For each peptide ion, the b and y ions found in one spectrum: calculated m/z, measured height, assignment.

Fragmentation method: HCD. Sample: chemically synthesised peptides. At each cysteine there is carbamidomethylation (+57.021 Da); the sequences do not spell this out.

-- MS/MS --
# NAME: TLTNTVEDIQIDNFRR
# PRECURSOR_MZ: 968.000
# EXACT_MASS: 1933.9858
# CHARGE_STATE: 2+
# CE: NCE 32
{175.119, 48} [y1]
{215.139, 25} [b2]
{316.187, 7} [b3]
{331.220, 2} [y2]
{430.230, 5} [b4]
{478.288, 4} [y3]
{531.296, 100} [y8++]
{588.810, 18} [y9++]
{592.331, 70} [y4]
{630.346, 5} [b6]
{653.331, 5} [y10++]
{702.865, 5} [y11++]
{707.358, 9} [y5]
{753.389, 9} [y12++]
{759.388, 2} [b7]
{810.410, 8} [y13++]
{820.442, 4} [y6]
{860.934, 21} [y14++]
{874.415, 12} [b8]
{917.476, 6} [y15++]
{948.501, 5} [y7]
{987.499, 5} [b9]
{1061.585, 29} [y8]
{1115.558, 2} [b10]
{1176.612, 6} [y9]
{1228.642, 2} [b11]
{1305.655, 6} [y10]
{1343.669, 3} [b12]
{1404.723, 3} [y11]
{1505.771, 1} [y12]
{1760.881, 6} [b15]

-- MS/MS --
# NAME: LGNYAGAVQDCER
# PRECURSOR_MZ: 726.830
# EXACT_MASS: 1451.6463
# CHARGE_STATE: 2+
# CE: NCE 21
{171.113, 2} [b2]
{175.119, 5} [y1]
{285.156, 24} [b3]
{304.162, 2} [y2]
{448.219, 23} [b4]
{464.192, 9} [y3]
{503.225, 5} [y9++]
{519.256, 39} [b5]
{576.278, 6} [b6]
{579.219, 18} [y4]
{584.756, 8} [y10++]
{641.778, 14} [y11++]
{647.315, 6} [b7]
{670.288, 7} [y12++]
{707.278, 52} [y5]
{746.383, 13} [b8]
{806.346, 42} [y6]
{874.442, 5} [b9]
{877.383, 17} [y7]
{934.405, 100} [y8]
{989.469, 3} [b10]
{1005.442, 59} [y9]
{1168.505, 9} [y10]
{1278.542, 2} [b12]
{1339.570, 1} [y12]

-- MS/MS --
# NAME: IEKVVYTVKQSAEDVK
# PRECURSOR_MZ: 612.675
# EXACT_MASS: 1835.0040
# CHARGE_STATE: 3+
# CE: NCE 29
{147.113, 41} [y1]
{243.134, 43} [b2]
{246.181, 98} [y2]
{361.208, 10} [y3]
{371.229, 12} [b3]
{388.693, 2} [y7++]
{417.242, 1} [b7++]
{452.740, 14} [y8++]
{470.297, 26} [b4]
{490.251, 3} [y4]
{502.275, 4} [y9++]
{552.798, 9} [y10++]
{561.288, 7} [y5]
{569.366, 6} [b5]
{594.853, 3} [b10++]
{634.330, 25} [y11++]
{638.369, 2} [b11++]
{648.320, 28} [y6]
{673.888, 2} [b12++]
{683.864, 51} [y12++]
{732.429, 7} [b6]
{733.398, 61} [y13++]
{738.409, 4} [b13++]
{776.378, 29} [y7]
{795.922, 33} [b14++]
{797.446, 100} [y14++]
{833.477, 8} [b7]
{845.457, 2} [b15++]
{861.967, 40} [y15++]
{904.473, 24} [y8]
{932.545, 8} [b8]
{1003.542, 7} [y9]
{1104.589, 11} [y10]
{1267.653, 9} [y11]
{1366.721, 4} [y12]

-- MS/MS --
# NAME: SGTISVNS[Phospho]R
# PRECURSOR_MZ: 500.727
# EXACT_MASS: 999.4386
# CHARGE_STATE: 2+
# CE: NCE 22
{145.061, 2} [b2]
{175.119, 2} [y1]
{246.108, 26} [b3]
{342.117, 2} [y2]
{359.193, 13} [b4]
{378.176, 9} [y6++]
{428.700, 9} [y7++]
{446.225, 5} [b5]
{456.160, 11} [y3]
{545.293, 5} [b6]
{555.229, 18} [y4]
{642.261, 100} [y5]
{755.345, 23} [y6]
{856.392, 3} [y7]

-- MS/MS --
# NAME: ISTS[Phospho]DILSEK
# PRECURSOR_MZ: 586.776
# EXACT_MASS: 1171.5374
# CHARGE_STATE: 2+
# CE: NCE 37
{147.113, 57} [y1]
{201.123, 34} [b2]
{276.155, 18} [y2]
{363.187, 100} [y3]
{476.271, 75} [y4]
{589.356, 40} [y5]
{704.383, 20} [y6]
{1059.461, 6} [y9]

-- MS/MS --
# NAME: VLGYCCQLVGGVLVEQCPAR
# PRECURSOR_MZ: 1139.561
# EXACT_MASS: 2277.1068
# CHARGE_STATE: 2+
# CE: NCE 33
{175.119, 6} [y1]
{213.160, 4} [b2]
{270.181, 7} [b3]
{343.209, 14} [y3]
{503.239, 10} [y4]
{631.298, 16} [y5]
{760.341, 28} [y6]
{859.409, 17} [y7]
{881.364, 10} [b7]
{972.493, 26} [y8]
{994.448, 7} [b8]
{1071.562, 8} [y9]
{1128.583, 19} [y10]
{1185.604, 100} [y11]
{1284.673, 48} [y12]
{1397.757, 21} [y13]
{1525.816, 4} [y14]
{1685.846, 3} [y15]

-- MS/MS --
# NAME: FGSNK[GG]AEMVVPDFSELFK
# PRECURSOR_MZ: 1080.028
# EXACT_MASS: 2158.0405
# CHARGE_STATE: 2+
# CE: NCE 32
{147.113, 3} [y1]
{292.129, 3} [b3]
{294.181, 13} [y2]
{406.172, 3} [b4]
{407.265, 9} [y3]
{536.308, 8} [y4]
{623.340, 7} [y5]
{648.310, 15} [b5]
{719.347, 10} [b6]
{770.408, 17} [y6]
{848.390, 8} [b7]
{885.435, 5} [y7]
{979.430, 10} [b8]
{982.488, 100} [y8]
{1078.499, 13} [b9]
{1081.556, 38} [y9]
{1177.567, 14} [b10]
{1180.625, 18} [y10]
{1311.665, 18} [y11]
{1440.708, 18} [y12]
{1511.745, 19} [y13]

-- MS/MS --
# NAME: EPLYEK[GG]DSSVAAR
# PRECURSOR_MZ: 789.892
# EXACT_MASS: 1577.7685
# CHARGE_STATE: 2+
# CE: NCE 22
{175.119, 36} [y1]
{246.156, 24} [y2]
{317.193, 64} [y3]
{340.187, 15} [b3]
{416.262, 14} [y4]
{474.249, 9} [y8++]
{503.294, 13} [y5]
{538.770, 14} [y9++]
{590.326, 48} [y6]
{620.302, 86} [y10++]
{676.844, 75} [y11++]
{705.353, 81} [y7]
{725.370, 64} [y12++]
{874.430, 10} [b6]
{947.490, 81} [y8]
{1076.533, 100} [y9]
{1239.596, 59} [y10]
{1352.680, 12} [y11]

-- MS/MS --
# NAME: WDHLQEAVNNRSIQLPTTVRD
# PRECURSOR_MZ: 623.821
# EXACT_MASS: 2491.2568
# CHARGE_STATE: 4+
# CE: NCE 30
{134.045, 6} [y1]
{290.146, 1} [y2]
{344.685, 48} [y6++]
{389.214, 3} [y3]
{401.227, 2} [y7++]
{405.182, 3} [b6++]
{439.172, 9} [b3]
{440.701, 6} [b7++]
{484.232, 3} [b12+++]
{490.262, 15} [y4]
{552.257, 5} [b4]
{561.976, 7} [y15+++]
{591.310, 25} [y5]
{643.365, 2} [y11++]
{680.315, 5} [b5]
{682.329, 3} [b11++]
{685.371, 4} [y18+++]
{688.362, 100} [y6]
{700.386, 4} [y12++]
{725.845, 14} [b12++]
{757.408, 17} [y13++]
{769.400, 2} [y20+++]
{782.387, 30} [b13++]
{801.446, 9} [y7]
{806.942, 7} [y14++]
{809.358, 6} [b6]
{842.460, 17} [y15++]
{846.416, 55} [b14++]
{880.395, 12} [b7]
{902.958, 10} [b15++]
{979.463, 3} [b8]

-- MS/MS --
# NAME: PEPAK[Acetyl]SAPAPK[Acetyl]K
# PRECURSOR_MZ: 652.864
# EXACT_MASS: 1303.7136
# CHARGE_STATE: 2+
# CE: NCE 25
{147.113, 2} [y1]
{227.103, 15} [b2]
{395.193, 2} [b4]
{414.271, 11} [y3]
{539.816, 100} [y10++]
{565.298, 5} [b5]
{582.361, 10} [y5]
{604.338, 2} [y11++]
{652.330, 6} [b6]
{723.367, 4} [b7]
{740.430, 9} [y7]
{891.457, 5} [b9]
{910.536, 3} [y8]
{981.573, 2} [y9]
{1078.625, 20} [y10]
{1158.615, 2} [b11]

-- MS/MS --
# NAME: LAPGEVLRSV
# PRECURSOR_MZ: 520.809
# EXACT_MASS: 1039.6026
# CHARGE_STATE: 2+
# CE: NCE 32
{118.086, 1} [y1]
{185.128, 5} [b2]
{205.118, 2} [y2]
{361.219, 3} [y3]
{428.748, 100} [y8++]
{464.267, 2} [y9++]
{474.303, 11} [y4]
{573.372, 11} [y5]
{702.414, 13} [y6]
{759.436, 47} [y7]
{856.489, 26} [y8]
{927.526, 2} [y9]

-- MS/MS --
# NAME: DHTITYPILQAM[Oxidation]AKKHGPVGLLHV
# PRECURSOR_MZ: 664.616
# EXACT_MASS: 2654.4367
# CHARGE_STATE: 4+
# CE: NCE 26
{118.086, 22} [y1]
{253.093, 100} [b2]
{255.145, 26} [y2]
{354.141, 26} [b3]
{367.732, 7} [y7++]
{396.242, 4} [y8++]
{414.698, 41} [b7++]
{464.772, 19} [y9++]
{467.225, 15} [b4]
{471.240, 11} [b8++]
{491.950, 7} [y14+++]
{527.782, 11} [b9++]
{534.636, 7} [y15+++]
{538.335, 7} [y5]
{568.273, 15} [b5]
{572.331, 26} [y16+++]
{622.329, 7} [b16+++]
{627.330, 7} [b11++]
{641.337, 15} [b17+++]
{642.377, 59} [y18+++]
{696.731, 19} [y19+++]
{701.903, 19} [y13++]
{730.414, 30} [y20+++]
{731.336, 44} [b6]
{737.422, 48} [y14++]
{768.108, 22} [y21+++]
{791.477, 11} [y8]
{801.107, 37} [b22+++]
{801.451, 93} [y15++]
{857.993, 52} [y16++]
{864.461, 15} [b15++]
{941.473, 30} [b8]
{963.061, 37} [y18++]
{1044.593, 15} [y19++]
{1095.117, 11} [y20++]

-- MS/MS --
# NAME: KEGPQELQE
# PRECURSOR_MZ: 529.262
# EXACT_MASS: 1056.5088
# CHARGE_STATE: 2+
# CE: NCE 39
{148.060, 76} [y1]
{258.145, 11} [b2]
{270.642, 11} [b5++]
{276.119, 20} [y2]
{315.166, 12} [b3]
{335.164, 11} [b6++]
{389.203, 3} [y3]
{540.278, 34} [b5]
{669.320, 100} [b6]
{782.404, 36} [b7]
{910.463, 6} [b8]

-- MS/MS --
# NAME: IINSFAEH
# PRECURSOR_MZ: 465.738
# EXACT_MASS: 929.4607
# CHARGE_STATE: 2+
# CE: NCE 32
{156.077, 100} [y1]
{227.175, 23} [b2]
{285.119, 38} [y2]
{341.218, 5} [b3]
{356.156, 31} [y3]
{503.225, 21} [y4]
{590.257, 29} [y5]
{704.300, 87} [y6]
{817.384, 24} [y7]